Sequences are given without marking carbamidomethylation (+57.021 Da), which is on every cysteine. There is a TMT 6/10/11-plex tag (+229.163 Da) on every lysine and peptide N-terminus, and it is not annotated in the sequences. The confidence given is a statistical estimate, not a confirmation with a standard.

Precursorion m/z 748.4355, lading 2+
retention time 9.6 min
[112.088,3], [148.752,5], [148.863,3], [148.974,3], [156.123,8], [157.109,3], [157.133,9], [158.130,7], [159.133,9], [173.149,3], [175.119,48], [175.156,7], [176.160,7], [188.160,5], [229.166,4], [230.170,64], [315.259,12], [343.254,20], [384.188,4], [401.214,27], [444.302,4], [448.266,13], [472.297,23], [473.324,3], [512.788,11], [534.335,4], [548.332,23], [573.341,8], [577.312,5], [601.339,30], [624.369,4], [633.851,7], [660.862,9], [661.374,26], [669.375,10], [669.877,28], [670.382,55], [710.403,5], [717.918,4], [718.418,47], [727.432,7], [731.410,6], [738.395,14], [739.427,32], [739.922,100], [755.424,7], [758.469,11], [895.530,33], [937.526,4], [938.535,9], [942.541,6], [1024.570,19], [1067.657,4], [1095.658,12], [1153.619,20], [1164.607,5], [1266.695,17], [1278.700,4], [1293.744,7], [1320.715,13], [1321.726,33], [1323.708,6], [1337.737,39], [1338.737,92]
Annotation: 175.119 (y1), 401.214 (y3), 758.469 (y4), 895.530 (y5), 448.266 (y5(2+)), 1024.570 (y6), 512.788 (y6(2+)), 1153.619 (y7), 577.312 (y7(2+)), 343.254 (b1), 472.297 (b2), 601.339 (b3), 738.395 (b4), 1095.658 (b5), 548.332 (b5(2+)), 661.374 (b7(2+)), 157.109 (y1-H2O), 384.188 (y3-NH3), 315.259 (a1), 444.302 (a2), 573.341 (a3), 710.403 (a4), 1067.657 (a5), 739.427 (precursor-H2O(2+)), 739.922 (precursor-NH3(2+)), 624.369 (int EHK), 112.088 (Imm-R-NH3), 230.170 (whole tag)
ID: LEEHKPER
Confidence: 99%
Also possible: -
Chemical formula: C60[13C]8H112N16[15N]2O19
Theoretical neutral mass: 1494.8560 Da
Precursor mass error: +0.3 ppm
Share of listed intensity explained: 54%
Backbone bonds with an ion: 6 of 7
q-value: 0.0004
Neutral mass: 1494.856 Da

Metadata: This sample is of Gallus gallus origin. Sample details: strain: specific-pathogen-free chicken; material: bursa of Fabricius; fraction: 5. Cleaved with trypsin. For these measurements the instrument was Q Exactive Plus and fragmentation was done by HCD.